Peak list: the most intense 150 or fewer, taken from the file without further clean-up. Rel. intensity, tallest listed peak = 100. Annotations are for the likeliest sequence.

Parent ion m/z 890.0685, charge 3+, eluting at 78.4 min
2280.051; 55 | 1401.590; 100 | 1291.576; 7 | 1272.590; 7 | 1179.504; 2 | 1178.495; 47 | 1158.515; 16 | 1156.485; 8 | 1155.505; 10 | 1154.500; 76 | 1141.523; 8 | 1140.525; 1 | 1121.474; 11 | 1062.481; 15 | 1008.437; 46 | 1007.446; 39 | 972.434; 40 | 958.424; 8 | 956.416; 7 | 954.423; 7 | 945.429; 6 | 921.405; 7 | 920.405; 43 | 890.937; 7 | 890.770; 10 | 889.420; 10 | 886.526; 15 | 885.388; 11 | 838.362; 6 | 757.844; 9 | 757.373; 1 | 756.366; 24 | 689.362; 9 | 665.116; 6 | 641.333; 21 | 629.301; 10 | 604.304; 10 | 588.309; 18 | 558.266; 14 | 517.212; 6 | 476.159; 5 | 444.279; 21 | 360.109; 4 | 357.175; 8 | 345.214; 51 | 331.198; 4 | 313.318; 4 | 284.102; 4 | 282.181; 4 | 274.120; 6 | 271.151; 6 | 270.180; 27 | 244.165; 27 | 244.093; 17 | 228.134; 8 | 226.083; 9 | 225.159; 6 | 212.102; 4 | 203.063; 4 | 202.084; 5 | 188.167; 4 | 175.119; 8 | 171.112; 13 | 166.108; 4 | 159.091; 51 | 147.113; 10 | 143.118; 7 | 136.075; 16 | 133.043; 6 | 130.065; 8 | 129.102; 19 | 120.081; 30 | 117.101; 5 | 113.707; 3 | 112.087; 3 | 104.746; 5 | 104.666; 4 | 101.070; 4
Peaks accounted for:
  147.113 y1 +K
  244.165 y2 +P
  331.198 y3 +S
  604.304 y5 +WS
  920.405 y8 +SND
  1007.446 y9 +S
  1154.500 y10 +F
  271.151 b2 +RN
  641.333 b6
  756.366 b7 +D
  885.388 b8 +E
  972.434 b9 +S
  1158.515 b10 +W
  1401.590 b12 +NE
  757.844 b13²⁺ +L
  129.102 y1-H2O
  954.423 b9-H2O
  1140.525 b10-H2O
  202.084 internal SN
  212.102 internal NP
  226.083 internal NE-H2O
  244.093 internal NE
  274.120 internal SW
  357.175 internal NEL
  112.087 Imm-R-NH3
  120.081 Imm-F
  159.091 Imm-W
  757.373 b7 iso1
  921.405 y8 iso1
  1155.505 y10 iso1
Candidate: RNPSSVDESWNELFSSNDWSSPK - 99%
Mods: none | Calculated monoisotopic mass: 2667.1837 Da | Share of listed intensity explained: 52% | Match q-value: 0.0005 | Species: Drosophila melanogaster | Order taken from the database: R1-N2, P3-V6, N11-E12, S16-D18, W19-S20

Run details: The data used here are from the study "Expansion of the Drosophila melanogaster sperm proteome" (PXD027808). In terms of species, the sample is from Drosophila melanogaster. The sample: strain: w1118; material: sperm from seminal vesicles; time: 7 days old; medium: cornmeal medium. enzyme=trypsin. The mass spectrometer was Q Exactive.